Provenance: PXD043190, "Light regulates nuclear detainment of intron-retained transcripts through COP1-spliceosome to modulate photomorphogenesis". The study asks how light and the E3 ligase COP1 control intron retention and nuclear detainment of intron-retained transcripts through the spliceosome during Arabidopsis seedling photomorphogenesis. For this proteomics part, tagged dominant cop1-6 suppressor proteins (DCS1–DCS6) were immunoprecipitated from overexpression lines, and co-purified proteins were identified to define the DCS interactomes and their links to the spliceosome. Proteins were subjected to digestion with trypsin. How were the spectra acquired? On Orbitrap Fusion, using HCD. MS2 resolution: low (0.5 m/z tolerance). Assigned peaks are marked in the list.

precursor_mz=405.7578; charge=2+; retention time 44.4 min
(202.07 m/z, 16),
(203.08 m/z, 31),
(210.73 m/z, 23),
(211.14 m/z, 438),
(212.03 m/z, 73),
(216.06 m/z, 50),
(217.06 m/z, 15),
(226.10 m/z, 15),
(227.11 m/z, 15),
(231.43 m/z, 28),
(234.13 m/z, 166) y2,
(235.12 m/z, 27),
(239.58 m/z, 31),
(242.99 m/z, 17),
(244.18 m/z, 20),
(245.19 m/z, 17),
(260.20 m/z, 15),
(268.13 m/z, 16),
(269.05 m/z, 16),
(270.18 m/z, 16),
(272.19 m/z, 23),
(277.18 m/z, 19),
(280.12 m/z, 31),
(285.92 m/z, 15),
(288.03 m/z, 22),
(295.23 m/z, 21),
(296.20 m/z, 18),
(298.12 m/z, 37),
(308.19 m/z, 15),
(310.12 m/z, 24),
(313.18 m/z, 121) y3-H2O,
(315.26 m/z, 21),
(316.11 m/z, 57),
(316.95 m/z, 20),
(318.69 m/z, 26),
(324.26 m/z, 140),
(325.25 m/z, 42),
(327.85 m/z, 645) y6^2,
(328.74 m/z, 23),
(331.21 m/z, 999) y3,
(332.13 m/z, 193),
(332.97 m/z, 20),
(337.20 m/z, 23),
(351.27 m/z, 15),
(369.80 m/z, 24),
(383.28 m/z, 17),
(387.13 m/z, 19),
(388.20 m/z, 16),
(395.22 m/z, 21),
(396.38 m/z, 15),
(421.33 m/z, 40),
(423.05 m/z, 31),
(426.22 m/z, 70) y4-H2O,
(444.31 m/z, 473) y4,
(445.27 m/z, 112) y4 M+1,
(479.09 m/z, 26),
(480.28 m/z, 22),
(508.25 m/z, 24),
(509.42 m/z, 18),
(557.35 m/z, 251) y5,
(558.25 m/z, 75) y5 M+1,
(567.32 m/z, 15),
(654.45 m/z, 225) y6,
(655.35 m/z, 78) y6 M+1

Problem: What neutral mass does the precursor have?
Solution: 809.501 Da. Working: subtract the proton mass 1.00728 from the m/z, then multiply by 2.

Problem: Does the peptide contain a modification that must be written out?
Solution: Negative.

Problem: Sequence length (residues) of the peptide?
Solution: A total of 8 residues.

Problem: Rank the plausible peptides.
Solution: GVPLLPSK - 99%

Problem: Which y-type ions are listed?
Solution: y2, y3, y4, y5 and y6.

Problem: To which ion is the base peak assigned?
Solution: That's y3 at m/z 331.21, in other words the last 3 residues (PSK), charge 1+.